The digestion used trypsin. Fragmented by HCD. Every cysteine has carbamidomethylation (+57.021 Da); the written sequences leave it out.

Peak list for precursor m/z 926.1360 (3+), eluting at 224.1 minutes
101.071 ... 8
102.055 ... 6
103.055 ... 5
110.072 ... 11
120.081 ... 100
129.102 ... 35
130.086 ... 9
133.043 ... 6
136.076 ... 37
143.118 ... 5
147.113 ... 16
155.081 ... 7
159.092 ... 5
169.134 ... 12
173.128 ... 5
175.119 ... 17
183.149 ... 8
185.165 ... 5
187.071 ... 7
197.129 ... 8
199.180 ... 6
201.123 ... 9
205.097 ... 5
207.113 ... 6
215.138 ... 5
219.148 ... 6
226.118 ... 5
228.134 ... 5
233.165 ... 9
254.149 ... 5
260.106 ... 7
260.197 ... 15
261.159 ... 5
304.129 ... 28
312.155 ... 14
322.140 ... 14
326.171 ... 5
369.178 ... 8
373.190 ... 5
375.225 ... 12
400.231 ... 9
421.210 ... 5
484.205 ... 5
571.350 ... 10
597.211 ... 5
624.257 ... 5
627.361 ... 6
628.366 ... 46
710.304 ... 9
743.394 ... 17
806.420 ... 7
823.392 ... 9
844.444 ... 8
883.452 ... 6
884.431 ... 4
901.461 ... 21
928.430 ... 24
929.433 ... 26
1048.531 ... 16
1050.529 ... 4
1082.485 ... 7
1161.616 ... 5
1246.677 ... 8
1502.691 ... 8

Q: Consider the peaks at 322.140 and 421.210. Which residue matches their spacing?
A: Gap of 99.070 observed, consistent with residue mass 99.068 for valine (V).

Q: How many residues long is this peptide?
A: It has 26 residues.

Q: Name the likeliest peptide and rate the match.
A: SSFVCVLLSHGEEGIIFGTN(deam)GPVDLK
Reliability: 99%

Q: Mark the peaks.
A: 120.081 (imm(F)); 628.366 (y6); 129.102 (y1-H2O); 304.129 (b3-H2O); 901.461 (y9); 743.394 (y7); 1048.531 (y10); 147.113 (y1); 260.197 (y2); 312.155 (int PVD); 322.140 (b3); 375.225 (y3); 169.134 (int PV-CO); 110.072 (imm(H)); 571.350 (y5); 233.165 (int IF-CO); 130.086 (y1-NH3); 201.123 (int LS); 197.129 (int PV); 369.178 (int N(deam)GPV); 1502.691 (b14); 844.444 (y8); 155.081 (int GP); 260.106 (int VC); 187.071 (int GE); 133.043 (imm(C(cam))); 102.055 (imm(E)); 883.452 (y9-H2O); 1161.616 (y11); 254.149 (int GPV); 173.128 (int LS-CO); 421.210 (b4); 261.159 (int IF); 373.190 (int CVL); 205.097 (int FG); 884.431 (y9-NH3)

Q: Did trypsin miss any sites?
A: None present.

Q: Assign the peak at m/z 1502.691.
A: The peak at m/z 1502.691 belongs to b14, i.e. the first 14 residues (SSFVCVLLSHGEEG), charge 1+.

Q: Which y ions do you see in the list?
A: y1, y2, y3, y5, y6, y7, y8, y9, y10 and y11.